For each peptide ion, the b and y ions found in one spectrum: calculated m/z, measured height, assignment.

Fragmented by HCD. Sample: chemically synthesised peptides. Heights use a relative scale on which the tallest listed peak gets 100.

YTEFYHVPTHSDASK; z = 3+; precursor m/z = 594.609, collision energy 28
147.113 [6%](y1)  234.145 [6%](y2)  265.118 [25%](b2)  305.182 [8%](y3)
322.654 [6%](y6^2+)  394.161 [2%](b3)  420.209 [2%](y4)  421.179 [7%](b6^2+)
421.704 [31%](y8^2+)  471.238 [4%](y9^2+)  507.241 [15%](y5)  539.767 [13%](y10^2+)
541.229 [2%](b4)  621.299 [17%](y11^2+)  644.300 [10%](y6)  694.833 [31%](y12^2+)
739.323 [4%](b12^2+)  745.348 [6%](y7)  759.355 [80%](y13^2+)  809.878 [67%](y14^2+)
841.352 [9%](b6)  842.400 [100%](y8)  940.420 [6%](b7)  941.469 [20%](y9)
1078.528 [6%](y10)

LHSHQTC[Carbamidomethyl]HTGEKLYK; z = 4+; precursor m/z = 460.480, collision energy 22
147.113 [7%](y1)  238.124 [15%](b4^2+)  251.150 [33%](b2)  276.181 [2%](y4^2+)
302.154 [11%](b5^2+)  334.484 [4%](b8^3+)  352.677 [4%](b6^2+)  368.166 [11%](b9^3+)
387.174 [3%](b10^3+)  419.737 [23%](y7^2+)  423.260 [3%](y3)  430.188 [3%](b11^3+)
455.559 [20%](y11^3+)  475.241 [13%](b4)  488.267 [3%](y8^2+)  501.222 [11%](b8^2+)
510.581 [3%](b13^3+)  530.256 [100%](y13^3+)  564.935 [16%](b14^3+)  568.282 [9%](y9^2+)
575.942 [60%](y14^3+)  618.806 [24%](y10^2+)  682.835 [8%](y11^2+)  708.826 [3%](b12^2+)
737.419 [8%](y6)

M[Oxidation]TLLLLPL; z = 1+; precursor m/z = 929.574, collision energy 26
229.155 [24%](y2)  249.090 [9%](b2)  342.239 [8%](y3)  362.174 [23%](b3)
475.258 [57%](b4)  588.343 [100%](b5)  701.427 [62%](b6)

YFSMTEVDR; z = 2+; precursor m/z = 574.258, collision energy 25
175.119 [3%](y1)  290.146 [2%](y2)  310.156 [1%](y5^2+)  311.139 [26%](b2)
375.676 [1%](y6^2+)  389.214 [3%](y3)  398.171 [10%](b3)  419.192 [1%](y7^2+)
492.726 [2%](y8^2+)  518.257 [6%](y4)  529.212 [1%](b4)  619.305 [20%](y5)
630.259 [1%](b5)  750.345 [14%](y6)  759.302 [1%](b6)  837.377 [100%](y7)
858.370 [1%](b7)  973.397 [1%](b8)  984.445 [10%](y8)

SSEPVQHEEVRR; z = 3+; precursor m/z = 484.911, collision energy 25
175.071 [6%](b2)  175.119 [1%](y1)  215.648 [1%](y3^2+)  280.169 [1%](y4^2+)
304.114 [2%](b3)  344.690 [1%](y5^2+)  401.167 [1%](b4)  413.220 [1%](y6^2+)
430.288 [1%](y3)  477.249 [3%](y7^2+)  500.235 [1%](b5)  526.783 [3%](y8^2+)
559.331 [1%](y4)  575.310 [100%](y9^2+)  639.831 [26%](y10^2+)  683.347 [7%](y11^2+)
1023.438 [1%](b9)

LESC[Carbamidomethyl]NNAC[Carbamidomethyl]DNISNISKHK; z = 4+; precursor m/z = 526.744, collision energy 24
147.113 [4%](y1)  243.134 [14%](b2)  284.172 [3%](y2)  330.166 [3%](b3)
407.233 [7%](y7^2+)  439.219 [7%](y11^3+)  462.898 [6%](y12^3+)  463.775 [5%](y8^2+)
490.197 [2%](b4)  499.299 [1%](y4)  500.912 [2%](y13^3+)  520.796 [14%](y9^2+)
578.309 [48%](y10^2+)  604.240 [5%](b5)  621.281 [8%](y16^3+)  658.325 [100%](y11^2+)
664.295 [5%](y17^3+)  693.843 [29%](y12^2+)  718.282 [15%](b6)  750.865 [5%](y13^2+)
789.320 [5%](b7)  807.886 [3%](y14^2+)  813.458 [3%](y7)

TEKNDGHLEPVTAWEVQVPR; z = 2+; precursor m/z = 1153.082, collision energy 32
272.172 [15%](y2)  588.262 [9%](b5)  598.367 [8%](y5)  727.410 [10%](y6)
782.343 [23%](b7)  895.427 [24%](b8)  913.489 [10%](y7)  973.990 [11%](y17^2+)
984.526 [14%](y8)  1024.469 [38%](b9)  1038.037 [18%](y18^2+)  1085.574 [14%](y9)
1281.695 [100%](y11)  1410.738 [28%](y12)  1523.822 [25%](y13)

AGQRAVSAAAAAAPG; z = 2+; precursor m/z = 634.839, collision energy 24
173.092 [100%](y2)  244.129 [12%](y3)  315.166 [1%](y4)  371.204 [1%](b8^2+)
386.203 [1%](y5)  406.722 [6%](b9^2+)  413.226 [1%](b4)  442.241 [29%](b10^2+)
457.241 [1%](y6)  477.759 [76%](b11^2+)  484.263 [1%](b5)  513.278 [65%](b12^2+)
528.278 [1%](y7)  548.797 [18%](b13^2+)  583.331 [2%](b6)  597.323 [1%](b14^2+)
599.315 [1%](y8)  599.320 [1%](y14^2+)  670.363 [1%](b7)  741.400 [1%](b8)
812.437 [2%](b9)  883.474 [3%](b10)  954.512 [4%](b11)  1025.549 [10%](b12)
1096.586 [65%](b13)

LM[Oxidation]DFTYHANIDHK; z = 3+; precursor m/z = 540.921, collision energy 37
147.113 [31%](y1)  261.127 [15%](b2)  284.172 [100%](y2)  376.154 [13%](b3)
399.199 [17%](y3)  417.714 [19%](y7^2+)  462.700 [1%](b7^2+)  499.246 [9%](y8^2+)
512.283 [8%](y4)  549.770 [9%](y9^2+)  555.240 [1%](b9^2+)  623.304 [13%](y10^2+)
626.326 [24%](y5)  680.818 [10%](y11^2+)  697.363 [50%](y6)  754.335 [4%](y12^2+)
787.333 [2%](b6)  834.422 [36%](y7)  997.485 [15%](y8)  1098.533 [12%](y9)
1109.472 [3%](b9)  1245.601 [2%](y10)

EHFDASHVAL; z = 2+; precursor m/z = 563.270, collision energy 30
132.102 [7%](y1)  203.139 [12%](y2)  267.109 [52%](b2)  302.207 [3%](y3)
412.670 [100%](b7^2+)  414.177 [14%](b3)  439.266 [5%](y4)  462.204 [35%](b8^2+)
497.723 [32%](b9^2+)  498.749 [15%](y9^2+)  526.298 [5%](y5)  529.204 [4%](b4)
597.336 [4%](y6)  600.241 [5%](b5)  687.273 [25%](b6)  712.362 [10%](y7)
824.332 [24%](b7)  859.431 [29%](y8)  923.401 [3%](b8)

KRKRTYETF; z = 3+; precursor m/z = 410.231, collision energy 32
166.086 [76%](y1)  267.134 [6%](y2)  285.203 [5%](b2)  335.727 [5%](b5^2+)
417.259 [12%](b6^2+)  481.780 [100%](b7^2+)  532.304 [21%](b8^2+)

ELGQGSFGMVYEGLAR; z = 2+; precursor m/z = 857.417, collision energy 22
175.119 [11%](y1)  243.134 [9%](b2)  246.156 [20%](y2)  300.155 [3%](b3)
359.240 [5%](y3)  416.262 [31%](y4)  428.214 [17%](b4)  485.235 [8%](b5)
545.304 [27%](y5)  572.267 [10%](b6)  643.814 [3%](y12^2+)  707.843 [19%](y13^2+)
708.367 [80%](y6)  719.336 [13%](b7)  736.354 [63%](y14^2+)  776.357 [5%](b8)
792.896 [8%](y15^2+)  807.436 [51%](y7)  907.398 [8%](b9)  938.476 [22%](y8)
995.498 [100%](y9)  1006.466 [12%](b10)  1142.566 [50%](y10)  1169.530 [3%](b11)
1229.598 [28%](y11)  1286.620 [69%](y12)  1298.572 [5%](b12)  1414.678 [3%](y13)
1468.678 [3%](b14)  1471.700 [9%](y14)  1539.715 [2%](b15)

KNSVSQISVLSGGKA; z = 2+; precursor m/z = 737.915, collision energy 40
218.150 [63%](y2)  243.145 [77%](b2)  275.171 [36%](y3)  330.177 [65%](b3)
332.193 [49%](y4)  419.225 [100%](y5)  429.246 [16%](b4)  516.278 [16%](b5)
532.309 [53%](y6)  629.344 [6%](b13^2+)  631.377 [16%](y7)  644.336 [22%](b6)
718.409 [41%](y8)  757.420 [12%](b7)  831.493 [11%](y9)  844.452 [11%](b8)
943.521 [8%](b9)  1046.584 [17%](y11)

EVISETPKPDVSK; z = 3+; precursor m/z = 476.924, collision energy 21
147.113 [1%](y1)  229.118 [3%](b2)  234.145 [1%](y2)  333.213 [1%](y3)
342.202 [1%](b3)  385.724 [2%](y7^2+)  436.248 [8%](y8^2+)  500.769 [7%](y9^2+)
544.285 [100%](y10^2+)  545.293 [10%](y5)  600.827 [47%](y11^2+)  650.361 [1%](y12^2+)
770.441 [1%](y7)  871.488 [1%](y8)  1000.531 [1%](y9)